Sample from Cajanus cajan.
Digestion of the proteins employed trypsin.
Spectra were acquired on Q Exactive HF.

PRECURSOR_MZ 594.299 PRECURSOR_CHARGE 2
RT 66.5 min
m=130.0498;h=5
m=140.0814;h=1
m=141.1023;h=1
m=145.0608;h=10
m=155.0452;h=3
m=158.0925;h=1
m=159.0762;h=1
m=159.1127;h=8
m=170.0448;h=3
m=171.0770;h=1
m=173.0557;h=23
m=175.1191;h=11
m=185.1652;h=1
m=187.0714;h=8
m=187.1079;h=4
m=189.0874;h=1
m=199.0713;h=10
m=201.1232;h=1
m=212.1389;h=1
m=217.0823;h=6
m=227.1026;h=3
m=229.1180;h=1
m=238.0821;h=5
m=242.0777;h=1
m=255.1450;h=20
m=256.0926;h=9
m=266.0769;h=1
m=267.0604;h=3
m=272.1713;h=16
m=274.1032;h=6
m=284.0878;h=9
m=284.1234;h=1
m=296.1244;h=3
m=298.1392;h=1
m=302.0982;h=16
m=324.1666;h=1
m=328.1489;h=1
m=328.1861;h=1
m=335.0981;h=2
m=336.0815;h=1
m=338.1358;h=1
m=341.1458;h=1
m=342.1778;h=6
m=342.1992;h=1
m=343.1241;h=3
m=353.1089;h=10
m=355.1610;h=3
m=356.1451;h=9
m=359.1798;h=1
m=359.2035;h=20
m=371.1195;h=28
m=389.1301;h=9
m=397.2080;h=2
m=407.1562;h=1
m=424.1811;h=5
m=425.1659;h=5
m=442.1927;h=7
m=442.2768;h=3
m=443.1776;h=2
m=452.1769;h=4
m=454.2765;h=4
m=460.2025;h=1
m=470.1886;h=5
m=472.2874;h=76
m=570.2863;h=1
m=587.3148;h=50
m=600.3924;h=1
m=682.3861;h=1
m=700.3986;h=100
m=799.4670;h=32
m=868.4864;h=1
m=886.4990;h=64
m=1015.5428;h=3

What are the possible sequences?
DGESVLDLSPR
How sure: 0.99

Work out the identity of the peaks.
175.1191: y1, 272.1713: y2, 359.2035: y3, 472.2874: y4, 587.3148: y5, 700.3986: y6, 799.4670: y7, 886.4990: y8, 1015.5428: y9, 173.0557: b2, 302.0982: b3, 389.1301: b4, 158.0925: y1-NH3, 255.1450: y2-NH3, 342.1778: y3-NH3, 454.2765: y4-H2O, 570.2863: y5-NH3, 682.3861: y6-H2O, 868.4864: y8-H2O, 155.0452: b2-H2O, 284.0878: b3-H2O, 371.1195: b4-H2O, 470.1886: b5-H2O, 145.0608: a2, 274.1032: a3, 159.0762: int GE-CO, 159.1127: int SV-CO, 187.0714: int GE, 187.1079: int SV, 189.0874: int ES-CO, 199.0713: int ES-H2O, 201.1232: int LS, 217.0823: int ES, 229.1180: int LD, 328.1861: int VLD

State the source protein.
Malic enzyme (KK1_016168, A0A151T3P8), residues 10 to 20; it is shared, with other genes numbering 1.